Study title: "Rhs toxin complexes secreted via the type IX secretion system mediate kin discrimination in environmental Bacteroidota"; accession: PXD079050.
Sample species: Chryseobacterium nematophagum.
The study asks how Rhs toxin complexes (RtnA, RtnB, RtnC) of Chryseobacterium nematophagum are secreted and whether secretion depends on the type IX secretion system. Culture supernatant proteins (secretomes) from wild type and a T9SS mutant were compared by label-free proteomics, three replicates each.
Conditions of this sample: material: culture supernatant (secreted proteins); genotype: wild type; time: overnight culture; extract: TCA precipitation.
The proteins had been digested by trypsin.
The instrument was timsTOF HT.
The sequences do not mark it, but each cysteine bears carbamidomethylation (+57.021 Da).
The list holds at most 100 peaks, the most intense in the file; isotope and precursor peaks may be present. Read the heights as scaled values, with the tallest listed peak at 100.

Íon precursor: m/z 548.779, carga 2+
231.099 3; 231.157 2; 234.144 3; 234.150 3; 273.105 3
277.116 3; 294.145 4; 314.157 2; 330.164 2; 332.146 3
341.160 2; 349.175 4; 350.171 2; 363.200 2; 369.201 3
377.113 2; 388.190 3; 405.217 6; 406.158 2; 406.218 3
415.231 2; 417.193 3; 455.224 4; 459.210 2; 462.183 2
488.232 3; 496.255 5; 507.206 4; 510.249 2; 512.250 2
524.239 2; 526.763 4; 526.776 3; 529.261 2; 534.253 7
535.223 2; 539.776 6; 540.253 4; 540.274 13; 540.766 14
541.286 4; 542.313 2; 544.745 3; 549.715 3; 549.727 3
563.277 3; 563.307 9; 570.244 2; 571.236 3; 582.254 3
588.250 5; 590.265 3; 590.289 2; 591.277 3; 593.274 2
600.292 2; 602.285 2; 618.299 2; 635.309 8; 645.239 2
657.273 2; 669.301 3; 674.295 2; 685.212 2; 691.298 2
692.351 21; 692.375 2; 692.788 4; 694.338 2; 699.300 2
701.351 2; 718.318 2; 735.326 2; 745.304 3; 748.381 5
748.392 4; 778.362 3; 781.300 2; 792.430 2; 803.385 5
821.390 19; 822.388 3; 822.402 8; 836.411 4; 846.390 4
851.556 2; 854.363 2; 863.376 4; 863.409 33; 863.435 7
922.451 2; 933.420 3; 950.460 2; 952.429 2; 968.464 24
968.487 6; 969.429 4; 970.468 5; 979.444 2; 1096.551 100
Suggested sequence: KFEETIDSK
Confidence in the match: 0.99
Molecular formula: C48H77N11O18
Bonds covered: 8 of 8
Protein match: 3-phosphoshikimate 1-carboxyvinyltransferase (D1632_18055, A0A3M7L8B6)
Location: 199-207
Stretches of unproven order: none
Peak assignments:
- b7, 863.409
- y8, 968.464
- y6, 692.351
- y7, 821.390
- precursor-NH3++, 540.274
- y5, 563.307
- b5, 635.309
- b4, 534.253
- b3, 405.217
- precursor-H2O++, 539.776
- y7-H2O, 803.385
- y3, 349.175
- b6, 748.392
- b7-NH3, 846.390
- b3-NH3, 388.190
- y7 iso1, 822.388
- y2, 234.144
- b3 iso1, 406.218
- b8-NH3, 933.420
- y3-NH3, 332.146
- int. ETID, 459.210
- b8, 950.460